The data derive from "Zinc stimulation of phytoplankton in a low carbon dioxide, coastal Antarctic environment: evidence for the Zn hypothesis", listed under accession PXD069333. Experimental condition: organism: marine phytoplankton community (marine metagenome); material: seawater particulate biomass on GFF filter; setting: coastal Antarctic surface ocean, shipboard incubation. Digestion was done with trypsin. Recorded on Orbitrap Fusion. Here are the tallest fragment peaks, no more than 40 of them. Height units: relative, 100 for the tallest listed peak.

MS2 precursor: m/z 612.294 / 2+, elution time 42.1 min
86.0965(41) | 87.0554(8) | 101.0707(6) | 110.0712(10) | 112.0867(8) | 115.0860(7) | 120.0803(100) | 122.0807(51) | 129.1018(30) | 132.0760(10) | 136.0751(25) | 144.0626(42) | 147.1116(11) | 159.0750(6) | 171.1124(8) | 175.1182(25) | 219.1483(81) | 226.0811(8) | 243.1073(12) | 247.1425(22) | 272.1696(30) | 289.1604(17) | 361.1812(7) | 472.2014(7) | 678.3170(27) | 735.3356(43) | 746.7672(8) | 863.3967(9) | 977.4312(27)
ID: FVNQGPYENR - 99%
Formula: C54H78N16O17
Calculated monoisotopic mass: 1222.5731 Da
Intensity explained: 61%
Bonds covered: 6 of 9
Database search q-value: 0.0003
Neutral mass: 1222.573 Da
Explained peaks: 87.0554 imm. N, 101.0707 imm. Q, 112.0867 imm. R-NH3, 120.0803 imm. F, 136.0751 imm. Y, 175.1182 y1, 219.1483 a2, 243.1073 int(NQ), 247.1425 b2, 289.1604 y2, 361.1812 b3, 678.3170 y5, 735.3356 y6, 863.3967 y7, 977.4312 y8